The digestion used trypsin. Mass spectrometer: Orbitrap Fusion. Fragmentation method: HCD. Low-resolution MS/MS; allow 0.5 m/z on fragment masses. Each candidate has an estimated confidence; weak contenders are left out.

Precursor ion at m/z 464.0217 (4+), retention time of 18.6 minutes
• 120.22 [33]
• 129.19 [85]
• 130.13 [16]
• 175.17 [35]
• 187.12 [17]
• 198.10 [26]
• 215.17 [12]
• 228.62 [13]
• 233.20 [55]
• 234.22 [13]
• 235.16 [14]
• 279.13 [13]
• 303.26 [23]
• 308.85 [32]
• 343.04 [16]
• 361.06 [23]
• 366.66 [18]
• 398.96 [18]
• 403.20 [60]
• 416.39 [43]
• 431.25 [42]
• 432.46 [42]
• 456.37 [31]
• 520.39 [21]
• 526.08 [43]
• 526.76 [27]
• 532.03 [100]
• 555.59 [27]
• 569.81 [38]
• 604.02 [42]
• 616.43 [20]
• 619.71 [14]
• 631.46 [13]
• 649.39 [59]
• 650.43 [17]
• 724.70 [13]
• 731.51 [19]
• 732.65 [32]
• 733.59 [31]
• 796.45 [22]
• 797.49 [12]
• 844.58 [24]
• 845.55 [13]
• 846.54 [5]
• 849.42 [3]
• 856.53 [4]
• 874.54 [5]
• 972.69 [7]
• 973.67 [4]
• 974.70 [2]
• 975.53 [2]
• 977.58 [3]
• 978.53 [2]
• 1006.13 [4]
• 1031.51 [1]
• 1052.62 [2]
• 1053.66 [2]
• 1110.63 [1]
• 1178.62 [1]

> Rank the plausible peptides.
1. FLKEEPHKLDSLLKR	high

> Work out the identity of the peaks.
120.22 imm F, 175.17 y1, 233.20 a2, 303.26 y2, 308.85 y5^2+, 366.66 y6^2+, 403.20 y10^3+, 416.39 y3, 532.03 y13^3+, 555.59 y9^2+, 569.81 y14^3+, 604.02 y10^2+, 616.43 y5, 619.71 b10^2+, 731.51 y6, 732.65 y12^2+, 844.58 y7, 845.55 y7 M+1, 972.69 y8, 973.67 y8 M+1

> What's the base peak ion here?
m/z 532.03: y13^3+, the last 13 residues (KEEPHKLDSLLKR), charge 3+.

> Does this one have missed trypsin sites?
Missed cleavages: 3; C-terminal to K3, K8 and K14.

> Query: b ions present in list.
b10.